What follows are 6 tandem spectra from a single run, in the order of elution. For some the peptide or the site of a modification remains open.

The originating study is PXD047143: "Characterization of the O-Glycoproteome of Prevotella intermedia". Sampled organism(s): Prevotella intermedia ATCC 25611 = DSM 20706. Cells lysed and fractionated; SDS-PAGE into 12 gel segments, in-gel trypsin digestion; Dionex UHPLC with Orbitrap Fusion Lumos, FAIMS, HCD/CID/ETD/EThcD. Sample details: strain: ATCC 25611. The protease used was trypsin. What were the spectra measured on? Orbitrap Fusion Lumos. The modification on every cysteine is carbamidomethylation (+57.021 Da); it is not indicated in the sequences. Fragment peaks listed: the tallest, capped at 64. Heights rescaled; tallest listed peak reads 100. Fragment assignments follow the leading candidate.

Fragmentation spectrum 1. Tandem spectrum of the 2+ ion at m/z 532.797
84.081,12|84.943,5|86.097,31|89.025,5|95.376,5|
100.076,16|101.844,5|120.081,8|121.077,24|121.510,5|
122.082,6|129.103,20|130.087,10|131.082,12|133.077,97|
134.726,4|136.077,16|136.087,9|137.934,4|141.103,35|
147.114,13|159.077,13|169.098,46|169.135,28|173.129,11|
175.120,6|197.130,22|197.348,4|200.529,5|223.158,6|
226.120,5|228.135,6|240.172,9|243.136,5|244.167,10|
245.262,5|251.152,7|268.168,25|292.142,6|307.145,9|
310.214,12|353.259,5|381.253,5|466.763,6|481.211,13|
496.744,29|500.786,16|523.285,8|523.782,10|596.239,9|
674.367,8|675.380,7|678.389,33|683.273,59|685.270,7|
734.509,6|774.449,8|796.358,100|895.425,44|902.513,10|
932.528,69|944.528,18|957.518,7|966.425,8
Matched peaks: -
Proposed peptides: none found
Measured neutral mass: 1063.579 Da

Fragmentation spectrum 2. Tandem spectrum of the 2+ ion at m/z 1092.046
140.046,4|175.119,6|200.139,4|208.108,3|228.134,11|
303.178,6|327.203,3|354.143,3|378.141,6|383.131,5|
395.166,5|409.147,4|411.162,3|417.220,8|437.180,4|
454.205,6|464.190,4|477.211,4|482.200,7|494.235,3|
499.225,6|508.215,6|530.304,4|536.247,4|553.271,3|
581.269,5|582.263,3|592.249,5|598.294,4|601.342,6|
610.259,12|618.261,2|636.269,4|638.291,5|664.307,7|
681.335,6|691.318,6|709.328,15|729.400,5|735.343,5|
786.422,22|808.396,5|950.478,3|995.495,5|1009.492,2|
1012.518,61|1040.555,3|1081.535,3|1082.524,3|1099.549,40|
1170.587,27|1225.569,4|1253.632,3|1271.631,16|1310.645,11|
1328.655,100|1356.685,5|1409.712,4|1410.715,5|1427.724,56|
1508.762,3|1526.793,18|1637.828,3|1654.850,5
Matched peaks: -
Proposed peptides: not identified
Measured neutral mass: 2182.077 Da

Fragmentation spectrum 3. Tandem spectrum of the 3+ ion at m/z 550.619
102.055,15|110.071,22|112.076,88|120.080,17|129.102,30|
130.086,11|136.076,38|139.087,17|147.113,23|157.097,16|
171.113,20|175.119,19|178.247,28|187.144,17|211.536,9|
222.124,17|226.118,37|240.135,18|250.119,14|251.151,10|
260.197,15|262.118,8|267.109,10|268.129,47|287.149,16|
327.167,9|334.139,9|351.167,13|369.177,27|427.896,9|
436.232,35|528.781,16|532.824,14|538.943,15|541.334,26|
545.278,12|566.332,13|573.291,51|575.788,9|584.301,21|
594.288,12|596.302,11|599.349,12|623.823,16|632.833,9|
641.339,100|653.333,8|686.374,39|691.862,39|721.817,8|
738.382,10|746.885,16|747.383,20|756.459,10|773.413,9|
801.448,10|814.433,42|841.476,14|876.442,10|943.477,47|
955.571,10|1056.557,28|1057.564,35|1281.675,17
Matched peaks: -
Proposed peptides: not identified
Measured neutral mass: 1648.835 Da

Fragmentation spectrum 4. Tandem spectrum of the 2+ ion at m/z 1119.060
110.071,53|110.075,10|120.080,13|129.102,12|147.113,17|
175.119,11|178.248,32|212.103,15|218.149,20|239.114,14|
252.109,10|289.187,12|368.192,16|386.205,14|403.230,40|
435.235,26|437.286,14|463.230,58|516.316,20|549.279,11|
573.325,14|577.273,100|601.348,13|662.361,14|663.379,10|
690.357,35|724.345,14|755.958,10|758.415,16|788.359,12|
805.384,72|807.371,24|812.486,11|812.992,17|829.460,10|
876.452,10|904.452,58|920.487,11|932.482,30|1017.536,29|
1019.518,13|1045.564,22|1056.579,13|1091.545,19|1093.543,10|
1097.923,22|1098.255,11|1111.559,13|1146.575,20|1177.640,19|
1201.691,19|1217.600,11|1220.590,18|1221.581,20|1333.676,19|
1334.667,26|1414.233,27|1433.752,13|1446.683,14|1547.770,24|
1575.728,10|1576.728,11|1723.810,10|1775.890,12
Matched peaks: -
Proposed peptides: none found
Measured neutral mass: 2236.105 Da

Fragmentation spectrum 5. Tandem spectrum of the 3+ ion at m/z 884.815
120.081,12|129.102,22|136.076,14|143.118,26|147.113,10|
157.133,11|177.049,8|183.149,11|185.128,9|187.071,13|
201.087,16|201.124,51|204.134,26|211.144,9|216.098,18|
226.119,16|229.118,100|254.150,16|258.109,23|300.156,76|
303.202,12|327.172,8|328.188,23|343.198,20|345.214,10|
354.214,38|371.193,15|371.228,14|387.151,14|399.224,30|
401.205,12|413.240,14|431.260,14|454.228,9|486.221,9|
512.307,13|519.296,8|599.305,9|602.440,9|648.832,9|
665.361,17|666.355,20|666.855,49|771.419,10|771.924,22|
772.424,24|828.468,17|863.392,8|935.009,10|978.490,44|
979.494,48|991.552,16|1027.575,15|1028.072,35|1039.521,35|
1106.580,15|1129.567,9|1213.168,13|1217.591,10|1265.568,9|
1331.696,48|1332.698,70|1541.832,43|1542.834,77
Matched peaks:
y1	147.113
y2	204.134
y3	303.202
y10	1129.567
y20^2	1027.575
b5	599.305
b5^2	300.156
y1-18	129.102
y12-17^2	648.832
imm. Y	136.076
y20^2 M+1	1028.072
Proposed peptides:
1) QYHVAVAGSLLSIALHRGESYPVGK (30%)
2) something else (70%)
Measured neutral mass: 2651.423 Da

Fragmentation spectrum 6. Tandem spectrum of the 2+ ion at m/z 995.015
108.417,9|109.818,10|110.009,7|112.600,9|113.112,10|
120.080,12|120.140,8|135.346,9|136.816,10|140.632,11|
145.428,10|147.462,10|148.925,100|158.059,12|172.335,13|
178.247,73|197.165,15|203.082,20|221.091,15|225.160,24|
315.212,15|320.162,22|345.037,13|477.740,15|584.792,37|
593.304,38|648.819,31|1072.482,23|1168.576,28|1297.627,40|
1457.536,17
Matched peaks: -
Proposed peptides: not identified
Measured neutral mass: 1988.015 Da